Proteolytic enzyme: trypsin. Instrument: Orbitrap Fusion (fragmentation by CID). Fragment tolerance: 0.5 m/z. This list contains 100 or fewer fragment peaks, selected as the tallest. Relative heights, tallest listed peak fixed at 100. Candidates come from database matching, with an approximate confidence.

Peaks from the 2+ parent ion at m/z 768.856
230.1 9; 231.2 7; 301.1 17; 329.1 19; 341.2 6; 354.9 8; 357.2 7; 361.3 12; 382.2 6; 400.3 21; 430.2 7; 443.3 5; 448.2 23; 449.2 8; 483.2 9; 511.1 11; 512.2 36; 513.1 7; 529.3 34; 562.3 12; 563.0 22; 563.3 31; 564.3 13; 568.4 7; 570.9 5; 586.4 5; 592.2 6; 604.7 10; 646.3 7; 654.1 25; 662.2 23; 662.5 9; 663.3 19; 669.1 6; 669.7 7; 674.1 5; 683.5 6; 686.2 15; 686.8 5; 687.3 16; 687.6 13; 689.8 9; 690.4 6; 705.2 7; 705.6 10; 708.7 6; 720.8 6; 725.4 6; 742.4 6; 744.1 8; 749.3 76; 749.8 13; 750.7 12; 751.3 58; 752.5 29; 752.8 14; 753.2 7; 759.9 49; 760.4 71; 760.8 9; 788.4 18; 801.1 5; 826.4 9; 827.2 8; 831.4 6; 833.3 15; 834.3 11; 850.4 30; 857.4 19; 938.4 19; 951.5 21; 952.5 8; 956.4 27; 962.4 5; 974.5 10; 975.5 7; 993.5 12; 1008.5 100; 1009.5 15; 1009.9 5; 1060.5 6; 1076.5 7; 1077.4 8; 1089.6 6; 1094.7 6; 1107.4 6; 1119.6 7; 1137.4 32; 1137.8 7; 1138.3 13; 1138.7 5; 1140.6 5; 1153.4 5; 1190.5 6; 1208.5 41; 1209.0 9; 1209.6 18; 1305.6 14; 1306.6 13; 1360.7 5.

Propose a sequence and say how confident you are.
1) SAAVAEGTTSVDSEGR (secure)

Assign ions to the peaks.
y3+ 361.3, y4+ 448.2, y5+ 563.3, y6+ 662.2, y7+ 749.3, y8+ 850.4, y9+ 951.5, y10+ 1008.5, y11+ 1137.4, y12+ 1208.5, y12++ 604.7, y14++ 689.8, y15++ 725.4, b3+ 230.1, b4+ 329.1, b5+ 400.3, b6+ 529.3, b7+ 586.4, b8+ 687.3, b9+ 788.4, b11+ 974.5, b12+ 1089.6, b14+ 1305.6, y4-H2O+ 430.2, y8-NH3+ 833.3, y12-H2O+ 1190.5, y14-H2O+ 1360.7, b5-H2O+ 382.2, b7-H2O+ 568.4, b10-H2O+ 857.4, b11-H2O+ 956.4, a4+ 301.1, precursor-H2O++ 759.9, y4+ isotope 449.2, y5+ isotope 564.3, y9+ isotope 952.5, b11+ isotope 975.5, y10+ isotope 1009.5, b14+ isotope 1306.6

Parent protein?
HECT-type E3 ubiquitin transferase (AB1Y20_001964, A0AB34J6L7), residues 1108 to 1123.

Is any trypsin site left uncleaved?
Zero.